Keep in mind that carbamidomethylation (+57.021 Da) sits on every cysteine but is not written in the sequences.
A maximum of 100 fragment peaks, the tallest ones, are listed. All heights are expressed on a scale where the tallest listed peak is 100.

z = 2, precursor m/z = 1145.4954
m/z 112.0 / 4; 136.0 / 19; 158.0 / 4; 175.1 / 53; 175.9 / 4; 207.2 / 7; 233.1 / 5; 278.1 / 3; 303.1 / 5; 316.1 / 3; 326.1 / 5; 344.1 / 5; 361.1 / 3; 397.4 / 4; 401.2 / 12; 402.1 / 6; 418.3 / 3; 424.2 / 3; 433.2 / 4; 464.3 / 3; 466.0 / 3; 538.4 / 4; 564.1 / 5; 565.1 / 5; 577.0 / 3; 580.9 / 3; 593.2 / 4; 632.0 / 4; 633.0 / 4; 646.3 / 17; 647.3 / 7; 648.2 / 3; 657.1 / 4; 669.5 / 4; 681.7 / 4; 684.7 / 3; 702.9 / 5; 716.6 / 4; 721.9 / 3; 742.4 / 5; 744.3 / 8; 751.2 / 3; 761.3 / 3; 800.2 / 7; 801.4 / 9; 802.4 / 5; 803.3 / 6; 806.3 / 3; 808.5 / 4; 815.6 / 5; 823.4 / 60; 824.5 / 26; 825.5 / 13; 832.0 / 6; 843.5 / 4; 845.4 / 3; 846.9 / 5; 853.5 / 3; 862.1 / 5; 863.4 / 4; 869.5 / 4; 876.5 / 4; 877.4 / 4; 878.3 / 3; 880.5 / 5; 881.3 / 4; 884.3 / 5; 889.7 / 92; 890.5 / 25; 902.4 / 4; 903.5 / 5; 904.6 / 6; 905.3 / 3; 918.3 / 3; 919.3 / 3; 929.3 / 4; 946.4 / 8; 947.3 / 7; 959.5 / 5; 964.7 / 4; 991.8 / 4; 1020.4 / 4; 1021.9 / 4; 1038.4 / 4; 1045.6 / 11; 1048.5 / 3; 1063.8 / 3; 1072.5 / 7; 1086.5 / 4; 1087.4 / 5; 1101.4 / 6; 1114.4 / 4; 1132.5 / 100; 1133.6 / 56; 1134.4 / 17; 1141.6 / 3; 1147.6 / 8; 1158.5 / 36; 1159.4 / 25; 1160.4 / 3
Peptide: YAYDYNRPDPAYGGYYADR
Confidence: secure
Calculated monoisotopic mass: 2288.9763 Da
Precursor error: -0.0 ppm
Explained intensity: 43%
Bond coverage: 6 of 18
Observed mass: 2288.976 Da
Order not shown by the fragments: Y1-D4, Y5-D9, P10-Y12, G14-Y16, A17-D18
Fragment annotation: 175.1 = y1, 361.1 = y3, 744.3 = y6, 801.4 = y7, 1132.5 = y10, 889.7 = y15²⁺, 1158.5 = b9, 929.3 = b7-NH3, 207.2 = a2, 802.4 = y7 13C, 1133.6 = y10 13C, 1159.4 = b9 13C

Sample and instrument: Species listed for the study: Rhizobium sp. Leaf68 and Sphingomonas sp. Leaf257. Proteins were subjected to digestion with trypsin. Spectra were recorded on Orbitrap Fusion using HCD fragmentation. Expect fragment mass errors of up to 0.5 m/z.